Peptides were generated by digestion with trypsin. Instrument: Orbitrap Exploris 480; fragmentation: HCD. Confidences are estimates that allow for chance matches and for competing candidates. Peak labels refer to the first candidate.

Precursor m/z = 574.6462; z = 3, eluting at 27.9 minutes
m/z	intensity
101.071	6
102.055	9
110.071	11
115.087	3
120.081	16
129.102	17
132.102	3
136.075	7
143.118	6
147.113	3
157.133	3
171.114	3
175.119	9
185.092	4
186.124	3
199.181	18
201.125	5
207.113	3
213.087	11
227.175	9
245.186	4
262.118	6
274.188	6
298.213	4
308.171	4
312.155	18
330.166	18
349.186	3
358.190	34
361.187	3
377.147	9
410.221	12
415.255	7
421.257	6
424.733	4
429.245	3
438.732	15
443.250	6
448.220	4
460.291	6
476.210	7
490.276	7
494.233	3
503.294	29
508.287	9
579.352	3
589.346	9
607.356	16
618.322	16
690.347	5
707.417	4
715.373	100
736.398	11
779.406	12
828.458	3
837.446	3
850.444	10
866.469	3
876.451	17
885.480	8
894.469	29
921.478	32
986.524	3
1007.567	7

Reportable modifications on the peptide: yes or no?
Nope.

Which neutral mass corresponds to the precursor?
Applying (m/z − 1.00728) × 3 yields 1720.917 Da.

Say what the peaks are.
y1+ +R: 175.119
y5+: 503.294
y6+ +D: 618.322
y7+ +P: 715.373
y7++: 358.190
y8+ +L: 828.458
y9+ +G: 885.480
y10+ +T: 986.524
b3+ +HGL: 308.171
b4+ +I: 421.257
b5+ +S: 508.287
b6+ +V: 607.356
b7+ +E: 736.398
b8+ +T: 837.446
b9+ +G: 894.469
y7-H2O++: 349.186
b5-H2O+: 490.276
b6-H2O+: 589.346
b8-H2O++: 410.221
b9-H2O+: 876.451
b9-H2O++: 438.732
a9+: 866.469
GL-CO internal: 143.118
GL internal: 171.114
PD-CO internal: 185.092
IS internal: 201.125
PD internal: 213.087
VET-H2O internal: 312.155
VET internal: 330.166
imm. E: 102.055
imm. H: 110.071

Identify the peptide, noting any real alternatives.
1. HGLISVETGLPDSGIAR: very strong
Further peaks fit a co-eluting peptide: IIAAGGYIDVR, charge 2, m/z 574.33; its peaks: b2+ 227.175, y2+ 274.188, b3+ 298.213, y7+ 779.406, y8+ 850.444, y9+ 921.478